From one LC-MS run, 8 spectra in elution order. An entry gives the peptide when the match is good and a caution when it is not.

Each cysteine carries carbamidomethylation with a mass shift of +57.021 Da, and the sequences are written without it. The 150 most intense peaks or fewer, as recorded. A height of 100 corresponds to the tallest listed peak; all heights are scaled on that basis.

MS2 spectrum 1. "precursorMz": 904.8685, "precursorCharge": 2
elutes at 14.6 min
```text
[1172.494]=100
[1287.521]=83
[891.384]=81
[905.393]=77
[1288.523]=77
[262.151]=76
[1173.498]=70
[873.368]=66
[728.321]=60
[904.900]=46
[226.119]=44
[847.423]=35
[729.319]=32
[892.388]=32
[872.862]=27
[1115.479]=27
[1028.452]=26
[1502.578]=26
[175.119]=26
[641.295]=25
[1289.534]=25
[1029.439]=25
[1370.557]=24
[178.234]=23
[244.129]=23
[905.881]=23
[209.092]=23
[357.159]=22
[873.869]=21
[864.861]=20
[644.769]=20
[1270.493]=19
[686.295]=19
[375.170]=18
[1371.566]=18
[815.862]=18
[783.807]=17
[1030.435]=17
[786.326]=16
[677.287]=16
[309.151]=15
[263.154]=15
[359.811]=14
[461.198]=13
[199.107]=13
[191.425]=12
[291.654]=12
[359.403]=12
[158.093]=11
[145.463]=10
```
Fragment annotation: 1172.494 = y10, 1287.521 = y11, 891.384 = y7, 1288.523 = y11+i, 262.151 = y2, 1173.498 = y10+i, 873.368 = y7-H2O, 728.321 = y6, 226.119 = b2-H2O, 729.319 = y6+i, 892.388 = y7+i, 872.862 = parent-CH4SO(2+), 1115.479 = y9, 1028.452 = y8, 175.119 = y1, 641.295 = y5, 1289.534 = y11+2i, 1370.557 = y12-CH4SO, 244.129 = b2, 357.159 = b3-H2O, 1270.493 = y11-NH3, 375.170 = b3, 1371.566 = y12-CH4SO+i, 263.154 = y2+i, 461.198 = y4-NH3, 158.093 = y1-NH3
Best candidate: DKMM[+15.9949]N[+0.9840]GSHYSYSESR
Probability correct: 0.90

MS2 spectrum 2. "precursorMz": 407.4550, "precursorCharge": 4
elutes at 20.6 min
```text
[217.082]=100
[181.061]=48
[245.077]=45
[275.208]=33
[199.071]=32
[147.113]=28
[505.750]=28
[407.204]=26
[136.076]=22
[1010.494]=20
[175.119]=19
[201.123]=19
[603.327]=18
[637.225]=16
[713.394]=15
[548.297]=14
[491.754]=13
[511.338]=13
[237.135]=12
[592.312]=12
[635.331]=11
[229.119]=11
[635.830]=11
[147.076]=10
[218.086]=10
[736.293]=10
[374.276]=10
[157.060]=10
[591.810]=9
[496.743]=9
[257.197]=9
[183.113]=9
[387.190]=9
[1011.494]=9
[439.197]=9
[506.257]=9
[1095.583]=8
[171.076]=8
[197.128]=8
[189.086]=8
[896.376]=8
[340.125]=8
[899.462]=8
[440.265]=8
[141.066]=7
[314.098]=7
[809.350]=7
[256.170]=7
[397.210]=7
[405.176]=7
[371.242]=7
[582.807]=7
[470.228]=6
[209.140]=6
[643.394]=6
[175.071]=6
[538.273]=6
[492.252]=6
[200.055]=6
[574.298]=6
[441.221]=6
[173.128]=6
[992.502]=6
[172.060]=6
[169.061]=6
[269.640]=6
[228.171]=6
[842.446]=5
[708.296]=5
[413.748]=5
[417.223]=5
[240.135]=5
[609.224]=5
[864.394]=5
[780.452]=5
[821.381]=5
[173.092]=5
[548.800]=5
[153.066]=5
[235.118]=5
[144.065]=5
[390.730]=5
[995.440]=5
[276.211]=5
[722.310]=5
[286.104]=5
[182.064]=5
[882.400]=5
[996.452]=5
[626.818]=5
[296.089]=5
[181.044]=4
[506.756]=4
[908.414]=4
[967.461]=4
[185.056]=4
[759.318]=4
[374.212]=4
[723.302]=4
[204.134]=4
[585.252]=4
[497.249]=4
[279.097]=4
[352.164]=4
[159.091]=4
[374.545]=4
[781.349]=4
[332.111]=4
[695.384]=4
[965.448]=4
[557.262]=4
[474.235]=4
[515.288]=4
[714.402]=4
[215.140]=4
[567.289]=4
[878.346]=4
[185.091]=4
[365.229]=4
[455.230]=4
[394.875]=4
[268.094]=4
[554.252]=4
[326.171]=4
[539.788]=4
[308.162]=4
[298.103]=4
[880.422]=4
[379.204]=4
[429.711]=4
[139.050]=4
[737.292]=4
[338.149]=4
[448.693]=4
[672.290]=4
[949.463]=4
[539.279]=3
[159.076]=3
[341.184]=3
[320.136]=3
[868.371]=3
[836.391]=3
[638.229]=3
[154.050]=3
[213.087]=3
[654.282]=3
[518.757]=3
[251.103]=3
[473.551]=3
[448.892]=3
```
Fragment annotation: 275.208 = y2, 147.113 = y1, 201.123 = a2, 713.394 = y6, 548.297 = y10(2+), 491.754 = y9(2+), 511.338 = y4, 592.312 = y11(2+)+i, 635.331 = y12(2+), 229.119 = b2, 635.830 = y12(2+)+i, 374.276 = y3, 591.810 = y11(2+), 257.197 = y2-H2O, 439.197 = int(SDHV), 1095.583 = y10, 340.125 = int(SDH), 899.462 = y8, 314.098 = int(DES-H2O), 256.170 = y4(2+), 582.807 = y11-H2O(2+), 492.252 = y9(2+)+i, 441.221 = y8-H2O(2+), 842.446 = y7, 548.800 = y10(2+)+i, 276.211 = y2+i, 626.818 = y12-NH3(2+), 352.164 = int(DHV), 332.111 = int(DES), 695.384 = y6-H2O, 714.402 = y6+i, 365.229 = int(HVK), 394.875 = y11(3+), 539.788 = y10-NH3(2+), 341.184 = int(SLT[-18.0106]G)
Best candidate: IDESSLT[-18.0106]GESDHVKK
Probability correct: 0.85

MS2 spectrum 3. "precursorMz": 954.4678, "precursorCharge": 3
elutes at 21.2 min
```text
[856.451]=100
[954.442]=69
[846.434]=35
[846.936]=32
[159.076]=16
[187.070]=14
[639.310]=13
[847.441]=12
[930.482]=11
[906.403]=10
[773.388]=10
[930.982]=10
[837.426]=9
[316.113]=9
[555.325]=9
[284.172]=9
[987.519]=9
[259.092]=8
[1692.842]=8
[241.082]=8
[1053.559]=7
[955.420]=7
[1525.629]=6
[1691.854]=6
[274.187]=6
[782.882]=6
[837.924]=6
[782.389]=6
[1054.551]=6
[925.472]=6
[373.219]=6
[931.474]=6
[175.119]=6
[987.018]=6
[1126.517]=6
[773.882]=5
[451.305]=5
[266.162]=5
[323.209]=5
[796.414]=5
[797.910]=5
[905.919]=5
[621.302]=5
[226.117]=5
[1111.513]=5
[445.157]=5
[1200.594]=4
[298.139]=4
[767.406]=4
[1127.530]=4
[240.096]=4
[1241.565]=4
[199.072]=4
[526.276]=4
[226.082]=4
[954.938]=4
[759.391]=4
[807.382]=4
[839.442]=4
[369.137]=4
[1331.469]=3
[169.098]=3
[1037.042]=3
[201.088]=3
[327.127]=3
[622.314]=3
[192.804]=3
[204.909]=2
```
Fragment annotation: 846.434 = y14(2+), 846.936 = y14(2+)+i, 159.076 = a2, 187.070 = b2, 639.310 = y5, 847.441 = y14(2+)+2i, 930.482 = y16(2+), 930.982 = y16(2+)+i, 837.426 = y14-H2O(2+), 316.113 = b3, 284.172 = y2, 987.519 = y17(2+)+i, 1691.854 = y14, 837.924 = y14-H2O(2+)+i, 987.018 = y17(2+), 1126.517 = y9, 451.305 = int(PPKK), 266.162 = y2-H2O, 323.209 = int(PPK), 797.910 = y13(2+), 621.302 = y5-H2O, 445.157 = b4, 767.406 = y6, 1241.565 = y10
Best candidate: DAEEQDTVLPAPPKKDTEEKPEEHK via the M+1 peak
Probability correct: 0.98

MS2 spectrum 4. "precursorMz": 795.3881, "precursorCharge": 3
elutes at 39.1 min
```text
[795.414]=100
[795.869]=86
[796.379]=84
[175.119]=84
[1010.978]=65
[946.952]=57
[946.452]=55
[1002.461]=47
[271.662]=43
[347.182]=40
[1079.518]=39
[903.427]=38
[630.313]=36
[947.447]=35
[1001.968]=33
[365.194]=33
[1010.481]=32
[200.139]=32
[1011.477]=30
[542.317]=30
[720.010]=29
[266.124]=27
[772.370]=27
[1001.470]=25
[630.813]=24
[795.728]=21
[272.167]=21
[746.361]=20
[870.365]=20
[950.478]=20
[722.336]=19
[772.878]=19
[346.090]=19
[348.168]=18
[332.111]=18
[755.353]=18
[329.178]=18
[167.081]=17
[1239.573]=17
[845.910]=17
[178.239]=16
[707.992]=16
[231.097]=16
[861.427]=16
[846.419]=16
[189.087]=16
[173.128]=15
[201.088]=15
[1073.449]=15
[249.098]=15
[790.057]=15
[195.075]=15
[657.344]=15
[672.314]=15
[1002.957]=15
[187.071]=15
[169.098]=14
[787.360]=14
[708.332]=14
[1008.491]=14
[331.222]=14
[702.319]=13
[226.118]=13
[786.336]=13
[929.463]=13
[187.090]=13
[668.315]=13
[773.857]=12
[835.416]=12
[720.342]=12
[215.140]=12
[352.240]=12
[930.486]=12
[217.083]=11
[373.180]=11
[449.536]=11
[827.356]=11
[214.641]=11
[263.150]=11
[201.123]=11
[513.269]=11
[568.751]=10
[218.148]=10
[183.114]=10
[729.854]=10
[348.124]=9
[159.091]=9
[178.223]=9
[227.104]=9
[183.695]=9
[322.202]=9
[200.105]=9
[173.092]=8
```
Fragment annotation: 175.119 = y1, 1010.978 = y18(2+)+i, 946.952 = y17(2+)+i, 946.452 = y17(2+), 1002.461 = y18-NH3(2+)+i, 271.662 = y4(2+), 347.182 = b3-H2O, 947.447 = y17(2+)+2i, 1001.968 = y18-NH3(2+), 365.194 = b3, 1010.481 = y18(2+), 200.139 = a2, 1011.477 = y18(2+)+2i, 542.317 = y4, 772.370 = y6, 1001.470 = y18-H2O(2+), 870.365 = y7-NH3, 346.090 = int(DDN[+0.9840]), 348.168 = b3-NH3, 755.353 = y6-NH3, 329.178 = y5(2+), 1239.573 = b12-NH3, 845.910 = y15(2+), 846.419 = y15(2+)+i, 657.344 = y5, 672.314 = y12(2+), 1002.957 = y18-NH3(2+)+2i, 331.222 = y2, 214.641 = y3(2+), 263.150 = y4-NH3(2+)
Best candidate: NLHQSNFSLSGAQIDDN[+0.9840]NPRR
Probability correct: 0.98

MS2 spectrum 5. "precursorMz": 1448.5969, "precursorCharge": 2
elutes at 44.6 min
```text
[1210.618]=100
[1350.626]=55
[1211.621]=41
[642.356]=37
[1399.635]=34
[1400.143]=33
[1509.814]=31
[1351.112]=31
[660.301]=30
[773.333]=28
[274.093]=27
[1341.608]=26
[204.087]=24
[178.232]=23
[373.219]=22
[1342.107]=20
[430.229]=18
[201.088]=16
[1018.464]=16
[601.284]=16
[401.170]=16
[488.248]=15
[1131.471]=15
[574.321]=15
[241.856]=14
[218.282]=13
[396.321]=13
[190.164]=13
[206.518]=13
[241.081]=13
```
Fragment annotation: 660.301 = y6, 373.219 = y3, 601.284 = b6, 488.248 = y4, 1131.471 = y11-H3PO4
Best candidate: LPSSTDKEVVDT[+79.9663]LSNGS[+79.9663]ETDGDDTPR via the M+1 peak
Probability correct: 0.10
Competing matches: LPSSTDKEVVDTLS[+79.9663]NGS[+79.9663]ETDGDDTPR via the M+1 peak - 0.10; LPSSTDKEVVDT[+79.9663]LSNGSET[+79.9663]DGDDTPR via the M+1 peak - 0.10; LPSSTDKEVVDTLS[+79.9663]NGSET[+79.9663]DGDDTPR via the M+1 peak - 0.10

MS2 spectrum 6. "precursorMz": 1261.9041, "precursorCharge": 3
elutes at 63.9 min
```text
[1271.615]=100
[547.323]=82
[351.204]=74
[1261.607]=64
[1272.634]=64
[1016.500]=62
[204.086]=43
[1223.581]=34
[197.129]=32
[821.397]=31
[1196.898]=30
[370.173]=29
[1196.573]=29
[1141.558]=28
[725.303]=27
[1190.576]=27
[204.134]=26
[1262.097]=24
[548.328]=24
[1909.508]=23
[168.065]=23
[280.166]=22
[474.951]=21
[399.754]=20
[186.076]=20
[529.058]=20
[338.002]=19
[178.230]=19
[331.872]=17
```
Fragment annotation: 1271.615 = y12, 547.323 = y5, 351.204 = y3, 1016.500 = y9, 370.173 = int(PGSQ), 204.134 = y2, 548.328 = y5+i
Best candidate: EGS[+79.9663]PLKEESLAREDS[+79.9663]PLGSPGSQPGTPDEQPVFGK via the M+1 peak
Probability correct: 0.15
Competing matches: EGSPLKEESLAREDS[+79.9663]PLGS[+79.9663]PGSQPGTPDEQPVFGK via the M+1 peak - 0.10; EGS[+79.9663]PLKEESLAREDSPLGS[+79.9663]PGSQPGTPDEQPVFGK via the M+1 peak - 0.10

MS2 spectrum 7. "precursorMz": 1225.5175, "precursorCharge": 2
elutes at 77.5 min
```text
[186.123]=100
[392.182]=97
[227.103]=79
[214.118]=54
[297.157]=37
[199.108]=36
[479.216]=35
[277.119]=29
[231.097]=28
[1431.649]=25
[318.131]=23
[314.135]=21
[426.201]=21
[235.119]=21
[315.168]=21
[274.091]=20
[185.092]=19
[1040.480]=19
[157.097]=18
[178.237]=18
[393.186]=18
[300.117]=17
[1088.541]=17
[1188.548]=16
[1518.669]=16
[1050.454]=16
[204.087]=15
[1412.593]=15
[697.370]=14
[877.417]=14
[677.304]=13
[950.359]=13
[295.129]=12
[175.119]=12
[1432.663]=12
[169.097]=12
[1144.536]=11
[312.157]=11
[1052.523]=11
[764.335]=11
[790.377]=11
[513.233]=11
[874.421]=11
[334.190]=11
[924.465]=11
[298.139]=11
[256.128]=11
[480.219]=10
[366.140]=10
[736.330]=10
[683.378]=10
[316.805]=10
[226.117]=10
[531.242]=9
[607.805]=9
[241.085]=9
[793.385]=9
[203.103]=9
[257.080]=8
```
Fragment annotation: 186.123 = a2, 392.182 = y3, 227.103 = int(PE), 214.118 = b2, 297.157 = b3-H2O, 199.108 = int(PE-CO), 479.216 = y4, 277.119 = y2-H2O, 231.097 = int(TE), 1431.649 = y13, 318.131 = int(TES), 314.135 = int(SPE), 426.201 = b4-H2O, 235.119 = int(PH), 315.168 = b3, 185.092 = int(SP), 157.097 = int(SP-CO), 393.186 = y3+i, 300.117 = int(TES-H2O), 1088.541 = y9, 1518.669 = y14, 697.370 = int(PHVLYS), 295.129 = y2, 1432.663 = y13+i, 513.233 = b5-H2O, 334.190 = int(PHV), 298.139 = b3-NH3, 480.219 = y4+i, 531.242 = b5, 203.103 = int(TE-CO)
Best candidate: NVTESSS[+79.9663]FSGGDNPHVLYSPEF
Probability correct: 0.45
Competing matches: NVTESS[+79.9663]SFSGGDNPHVLYSPEF - 0.35

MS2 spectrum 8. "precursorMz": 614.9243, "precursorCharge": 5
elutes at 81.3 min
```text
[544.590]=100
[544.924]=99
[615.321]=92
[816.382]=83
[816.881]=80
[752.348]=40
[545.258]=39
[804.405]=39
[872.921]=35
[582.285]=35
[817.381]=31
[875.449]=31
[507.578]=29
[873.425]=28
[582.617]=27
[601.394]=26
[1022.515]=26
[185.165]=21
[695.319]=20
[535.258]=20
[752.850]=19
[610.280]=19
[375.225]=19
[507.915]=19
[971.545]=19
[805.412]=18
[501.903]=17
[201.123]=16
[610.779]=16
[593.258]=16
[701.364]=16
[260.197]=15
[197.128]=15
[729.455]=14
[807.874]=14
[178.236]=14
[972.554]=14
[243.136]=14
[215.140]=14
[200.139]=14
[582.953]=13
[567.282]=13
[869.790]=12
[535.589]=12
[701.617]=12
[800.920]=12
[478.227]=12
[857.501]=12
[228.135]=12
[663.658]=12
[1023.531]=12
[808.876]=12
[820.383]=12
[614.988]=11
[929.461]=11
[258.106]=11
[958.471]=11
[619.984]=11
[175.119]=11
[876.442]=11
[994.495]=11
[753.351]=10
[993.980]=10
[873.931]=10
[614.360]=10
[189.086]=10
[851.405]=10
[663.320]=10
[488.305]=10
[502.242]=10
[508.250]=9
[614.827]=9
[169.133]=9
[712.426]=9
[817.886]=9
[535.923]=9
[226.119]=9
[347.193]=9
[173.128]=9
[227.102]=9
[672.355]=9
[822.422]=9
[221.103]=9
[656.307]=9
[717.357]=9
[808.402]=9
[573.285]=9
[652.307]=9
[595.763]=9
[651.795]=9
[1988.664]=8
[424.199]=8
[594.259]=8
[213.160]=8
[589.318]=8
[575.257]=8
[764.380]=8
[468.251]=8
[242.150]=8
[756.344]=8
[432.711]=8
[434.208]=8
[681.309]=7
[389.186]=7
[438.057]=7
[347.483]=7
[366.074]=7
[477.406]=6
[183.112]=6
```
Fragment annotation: 544.590 = b16(3+), 544.924 = b16(3+)+i, 816.382 = b16(2+), 816.881 = b16(2+)+i, 752.348 = b15(2+), 545.258 = b16(3+)+2i, 872.921 = b17(2+), 582.285 = b17(3+), 817.381 = b16(2+)+2i, 873.425 = b17(2+)+i, 582.617 = b17(3+)+i, 601.394 = y5, 752.850 = b15(2+)+i, 375.225 = y3, 971.545 = y8, 501.903 = b15(3+), 260.197 = y2, 729.455 = y6, 807.874 = b16-NH3(2+), 972.554 = y8+i, 243.136 = int(LE), 215.140 = int(LE-CO), 200.139 = int(LN-CO), 582.953 = b17(3+)+2i, 478.227 = b14(3+), 857.501 = y7, 228.135 = int(LN), 929.461 = b18(2+), 258.106 = int(ADA), 619.984 = b18(3+), 753.351 = b15(2+)+2i, 993.980 = b19(2+), 873.931 = b17(2+)+2i, 488.305 = y4, 502.242 = b15(3+)+i, 712.426 = y6-NH3, 817.886 = b16(2+)+3i, 226.119 = b2-NH3, 242.150 = int(QI)
Best candidate: KNPPSARN[+0.9840]GGHEADAQILELNQQLLDLK
Probability correct: 0.65
Competing matches: KN[+0.9840]PPSARNGGHEADAQILELNQQLLDLK - 0.20

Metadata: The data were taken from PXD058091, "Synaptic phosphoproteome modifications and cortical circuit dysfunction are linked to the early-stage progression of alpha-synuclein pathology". Organism: Mus musculus. Mice were injected in the cortex or striatum with mouse alpha-synuclein preformed fibrils (PFFs) or monomeric alpha-synuclein as control to model early synucleinopathy. Phosphoproteomics of sensorimotor cortex homogenates 3 months post-injection compares PFF- versus monomer-injected animals for each injection site. The sample: strain: C57; material: sensorimotor cortex homogenate; treatment: alpha-synuclein preformed fibrils; time: 3 months post-injection; extract: phosphopeptide enrichment (PolyMAC). Proteins were digested with trypsin. Spectra were acquired by HCD fragmentation; the instrument was Orbitrap Fusion Lumos.